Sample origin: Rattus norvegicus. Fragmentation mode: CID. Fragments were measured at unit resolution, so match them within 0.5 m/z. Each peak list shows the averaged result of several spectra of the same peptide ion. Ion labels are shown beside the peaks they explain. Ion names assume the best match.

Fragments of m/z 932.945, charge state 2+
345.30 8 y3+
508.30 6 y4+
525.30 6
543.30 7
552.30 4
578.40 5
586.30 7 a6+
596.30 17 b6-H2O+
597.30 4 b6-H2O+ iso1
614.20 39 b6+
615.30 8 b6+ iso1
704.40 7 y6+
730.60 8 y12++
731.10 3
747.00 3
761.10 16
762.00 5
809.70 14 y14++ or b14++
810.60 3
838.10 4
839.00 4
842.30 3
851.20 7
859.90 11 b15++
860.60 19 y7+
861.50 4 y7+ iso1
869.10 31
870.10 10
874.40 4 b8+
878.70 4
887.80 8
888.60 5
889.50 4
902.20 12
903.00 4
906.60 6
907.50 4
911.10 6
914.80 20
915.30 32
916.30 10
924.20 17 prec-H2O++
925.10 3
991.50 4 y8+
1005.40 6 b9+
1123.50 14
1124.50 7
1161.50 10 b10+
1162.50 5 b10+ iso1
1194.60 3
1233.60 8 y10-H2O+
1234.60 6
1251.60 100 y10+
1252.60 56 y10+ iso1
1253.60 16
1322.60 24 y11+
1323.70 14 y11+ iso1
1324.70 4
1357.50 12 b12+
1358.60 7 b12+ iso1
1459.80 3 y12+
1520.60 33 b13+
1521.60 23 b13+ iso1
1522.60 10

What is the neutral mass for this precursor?
(m/z − 1.00728) × 2 = 1863.875 Da.

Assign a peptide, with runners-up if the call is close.
SC(+57.02)GTHAPYMRPVYPTK [99%]

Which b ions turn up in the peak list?
b6, b8, b9, b10, b12, b13 and b15.

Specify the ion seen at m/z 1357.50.
The ion observed at m/z 1357.50 is b12+. It represents the first 12 residues (SCGTHAPYMRPV), charge 1+.

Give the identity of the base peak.
Peak m/z 1251.60 -> y10+: the last 10 residues (PYMRPVYPTK), charge 1+.